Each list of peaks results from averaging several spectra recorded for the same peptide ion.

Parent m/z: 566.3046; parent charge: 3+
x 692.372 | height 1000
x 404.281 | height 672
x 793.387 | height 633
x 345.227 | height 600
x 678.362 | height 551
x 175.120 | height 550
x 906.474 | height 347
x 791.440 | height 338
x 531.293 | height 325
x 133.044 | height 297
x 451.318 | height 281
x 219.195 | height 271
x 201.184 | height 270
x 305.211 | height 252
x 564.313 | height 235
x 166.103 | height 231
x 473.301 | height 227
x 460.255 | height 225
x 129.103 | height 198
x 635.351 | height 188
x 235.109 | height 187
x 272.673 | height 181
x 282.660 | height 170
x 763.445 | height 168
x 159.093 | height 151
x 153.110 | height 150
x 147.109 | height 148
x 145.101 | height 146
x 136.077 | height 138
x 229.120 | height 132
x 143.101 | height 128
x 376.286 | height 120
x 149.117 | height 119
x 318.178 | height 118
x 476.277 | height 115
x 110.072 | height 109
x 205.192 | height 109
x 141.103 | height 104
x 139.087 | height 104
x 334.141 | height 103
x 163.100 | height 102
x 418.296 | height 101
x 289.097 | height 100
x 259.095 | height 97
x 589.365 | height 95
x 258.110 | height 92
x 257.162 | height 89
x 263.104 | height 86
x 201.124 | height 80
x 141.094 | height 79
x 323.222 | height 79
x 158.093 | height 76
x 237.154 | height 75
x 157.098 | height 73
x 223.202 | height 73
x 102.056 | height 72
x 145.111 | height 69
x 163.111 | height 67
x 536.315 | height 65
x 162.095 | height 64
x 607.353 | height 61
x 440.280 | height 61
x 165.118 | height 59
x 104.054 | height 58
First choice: [iTRAQ8plex]-VC[Carbamidomethyl]AGVIDFADAVR (0.99)
Mods: an iTRAQ 8-plex tag on the N-terminus and carbamidomethylation on C2; Formula: C67[13C]7H121N20[15N]O22S; Calculated mass: 1695.8921 Da; Intensity explained: 64%; Backbone bonds with an ion: 11 of 12; Protein match: Malonyl CoA-acyl carrier protein transacylase (fabD, P0AAI9); Position in protein: 100-112
Fragment assignments: 692.37 -> b4, 404.28 -> b1, 793.39 -> y7, 345.23 -> y3, 678.36 -> y6, 175.12 -> y1, 906.47 -> y8, 791.44 -> b5, 531.29 -> y5, 133.04 -> imm. C(cam), 305.21 -> intact tag, 564.31 -> b2, 460.26 -> y4, 129.10 -> internal-GV-CO, 635.35 -> b3, 235.11 -> internal-DF-CO, 763.45 -> a5, 229.12 -> internal-ID, 376.29 -> a1, 334.14 -> internal-DFA, 289.10 -> internal-C[Carbamidomethyl]AG, 258.11 -> internal-ADA, 257.16 -> y2-NH3, 263.10 -> internal-DF, 201.12 -> internal-ID-CO, 158.09 -> y1-NH3, 157.10 -> internal-GV, 536.32 -> a2, 607.35 -> a3

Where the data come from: In terms of species, the sample is from Escherichia coli. The peptide ions were fragmented by HCD.